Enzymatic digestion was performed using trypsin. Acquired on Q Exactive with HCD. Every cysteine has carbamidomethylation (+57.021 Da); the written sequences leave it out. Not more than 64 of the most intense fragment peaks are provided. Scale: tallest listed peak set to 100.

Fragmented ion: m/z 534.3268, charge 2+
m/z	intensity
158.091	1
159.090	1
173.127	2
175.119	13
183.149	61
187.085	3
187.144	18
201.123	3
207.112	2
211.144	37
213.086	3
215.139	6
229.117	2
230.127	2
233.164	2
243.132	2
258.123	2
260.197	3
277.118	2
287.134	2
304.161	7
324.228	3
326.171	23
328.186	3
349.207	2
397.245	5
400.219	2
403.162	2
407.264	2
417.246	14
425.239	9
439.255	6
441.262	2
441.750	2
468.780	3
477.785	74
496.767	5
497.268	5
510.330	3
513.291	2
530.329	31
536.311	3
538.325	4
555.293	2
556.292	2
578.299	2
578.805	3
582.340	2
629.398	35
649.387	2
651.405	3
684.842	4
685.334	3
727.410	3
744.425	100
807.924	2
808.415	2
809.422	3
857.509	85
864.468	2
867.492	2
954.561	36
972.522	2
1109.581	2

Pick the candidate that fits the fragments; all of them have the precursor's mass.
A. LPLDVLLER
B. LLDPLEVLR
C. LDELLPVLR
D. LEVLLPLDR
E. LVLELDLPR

A - LPLDVLLER. b and y ions that find a matching peak: 14 for A, 5 for B, 4 for C, 4 for D and 3 for E.

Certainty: confident
Explained peaks: {"y1-NH3+": 158.091, "y1+": 175.119, "a2+": 183.149, "LD-CO internal": 201.123, "b2+": 211.144, "LE-CO internal": 215.139, "LD internal": 229.117, "LE internal": 243.132, "y2-NH3+": 287.134, "y2+": 304.161, "b3+": 324.228, "PLD internal": 326.171, "LDV internal": 328.186, "y3-NH3+": 400.219, "y3+": 417.246, "PLDV internal": 425.239, "b4+": 439.255, "y8-H2O++": 468.780, "y8++": 477.785, "a5+": 510.330, "y4+": 530.329, "b5+": 538.325, "y5+": 629.398, "b6+": 651.405, "y6+": 744.425, "y7+": 857.509, "y8+": 954.561}